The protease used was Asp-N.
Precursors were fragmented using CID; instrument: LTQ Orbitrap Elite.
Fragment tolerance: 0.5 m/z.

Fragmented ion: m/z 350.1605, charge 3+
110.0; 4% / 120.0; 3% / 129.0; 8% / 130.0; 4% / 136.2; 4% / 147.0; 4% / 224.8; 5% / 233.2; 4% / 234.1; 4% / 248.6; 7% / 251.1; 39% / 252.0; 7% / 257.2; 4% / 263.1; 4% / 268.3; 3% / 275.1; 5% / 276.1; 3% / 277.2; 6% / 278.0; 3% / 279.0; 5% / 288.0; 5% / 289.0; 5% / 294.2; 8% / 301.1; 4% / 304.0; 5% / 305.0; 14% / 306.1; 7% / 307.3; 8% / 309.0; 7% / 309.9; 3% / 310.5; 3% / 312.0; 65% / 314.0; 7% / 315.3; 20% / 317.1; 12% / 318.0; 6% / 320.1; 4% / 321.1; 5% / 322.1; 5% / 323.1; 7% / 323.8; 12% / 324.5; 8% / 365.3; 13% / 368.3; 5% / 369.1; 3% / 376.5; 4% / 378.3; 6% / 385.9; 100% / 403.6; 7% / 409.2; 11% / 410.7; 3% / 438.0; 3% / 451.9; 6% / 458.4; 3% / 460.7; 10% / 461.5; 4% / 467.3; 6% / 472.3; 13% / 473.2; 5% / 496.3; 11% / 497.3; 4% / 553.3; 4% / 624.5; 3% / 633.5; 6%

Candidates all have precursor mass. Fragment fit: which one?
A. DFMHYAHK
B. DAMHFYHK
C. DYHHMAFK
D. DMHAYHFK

C, that is, DYHHMAFK. Matched b and y ions per candidate: 4 for A, 5 for B, 14 for C and 6 for D.

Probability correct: 0.99
What each peak is: y1-H2O (129.0) | imm. Y (136.2) | a2 (251.1) | b2 (279.0) | y2 (294.2) | y7 3+ (312.0) | y5 2+ (317.1) | y3 (365.3) | y6 2+ (385.9) | y4 (496.3) | y4 isotope (497.3) | b4 (553.3) | y5 (633.5)